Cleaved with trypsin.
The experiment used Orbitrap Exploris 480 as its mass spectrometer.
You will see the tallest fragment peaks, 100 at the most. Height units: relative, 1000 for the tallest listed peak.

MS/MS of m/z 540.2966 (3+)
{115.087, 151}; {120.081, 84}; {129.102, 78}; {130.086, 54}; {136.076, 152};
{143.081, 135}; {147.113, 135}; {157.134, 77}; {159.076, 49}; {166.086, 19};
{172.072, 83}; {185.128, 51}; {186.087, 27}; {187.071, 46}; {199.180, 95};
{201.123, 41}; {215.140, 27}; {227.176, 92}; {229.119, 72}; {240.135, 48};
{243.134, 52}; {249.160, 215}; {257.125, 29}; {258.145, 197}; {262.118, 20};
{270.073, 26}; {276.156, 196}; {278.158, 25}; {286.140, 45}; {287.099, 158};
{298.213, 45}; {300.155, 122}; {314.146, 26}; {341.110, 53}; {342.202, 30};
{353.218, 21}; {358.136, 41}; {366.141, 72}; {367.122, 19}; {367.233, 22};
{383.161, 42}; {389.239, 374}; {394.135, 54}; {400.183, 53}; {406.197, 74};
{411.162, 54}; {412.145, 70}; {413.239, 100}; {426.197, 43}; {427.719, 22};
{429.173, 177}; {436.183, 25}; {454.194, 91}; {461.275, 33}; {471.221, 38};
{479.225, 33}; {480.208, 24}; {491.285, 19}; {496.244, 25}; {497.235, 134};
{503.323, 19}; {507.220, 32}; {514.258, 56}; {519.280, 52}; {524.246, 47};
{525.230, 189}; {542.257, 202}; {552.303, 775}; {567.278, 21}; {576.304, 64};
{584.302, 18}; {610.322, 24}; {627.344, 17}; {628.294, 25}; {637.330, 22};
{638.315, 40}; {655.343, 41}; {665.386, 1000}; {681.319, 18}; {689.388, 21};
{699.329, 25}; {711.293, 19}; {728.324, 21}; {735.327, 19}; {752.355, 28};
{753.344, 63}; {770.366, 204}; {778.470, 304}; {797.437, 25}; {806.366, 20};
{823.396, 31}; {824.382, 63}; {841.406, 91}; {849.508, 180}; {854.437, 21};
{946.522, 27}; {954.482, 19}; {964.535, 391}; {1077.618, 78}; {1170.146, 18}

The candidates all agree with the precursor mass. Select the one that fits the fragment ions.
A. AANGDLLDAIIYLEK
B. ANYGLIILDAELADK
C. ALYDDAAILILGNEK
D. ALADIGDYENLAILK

A, i.e. AANGDLLDAIIYLEK. How many b and y ions match? 18 for A, 2 for B, 3 for C and 2 for D.

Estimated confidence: 99%
Assignments:
147.11: y1
276.16: y2
389.24: y3
552.30: y4
665.39: y5
778.47: y6
849.51: y7
964.54: y8
1077.62: y9
143.08: b2
257.13: b3
314.15: b4
429.17: b5
542.26: b6
655.34: b7
770.37: b8
841.41: b9
954.48: b10
129.10: y1-H2O
130.09: y1-NH3
258.15: y2-H2O
946.52: y8-H2O
411.16: b5-H2O
412.15: b5-NH3
524.25: b6-H2O
525.23: b6-NH3
637.33: b7-H2O
638.32: b7-NH3
752.36: b8-H2O
753.34: b8-NH3
823.40: b9-H2O
824.38: b9-NH3
115.09: a2
514.26: a6
627.34: a7
157.13: internal-AI-CO
159.08: internal-DA-CO
172.07: internal-NG
185.13: internal-AI
186.09: internal-AN
187.07: internal-DA
199.18: internal-LL-CO
201.12: internal-DL-CO
215.14: internal-LE-CO
227.18: internal-LL
229.12: internal-DL
243.13: internal-LE
286.14: internal-GDL
287.10: internal-NGD
298.21: internal-AII
300.16: internal-LDA
342.20: internal-DLL
358.14: internal-ANGD
400.18: internal-NGDL
406.20: internal-YLE
413.24: internal-LLDA
461.28: internal-AIIY
503.32: internal-IIYL
519.28: internal-IYLE
136.08: immonium Y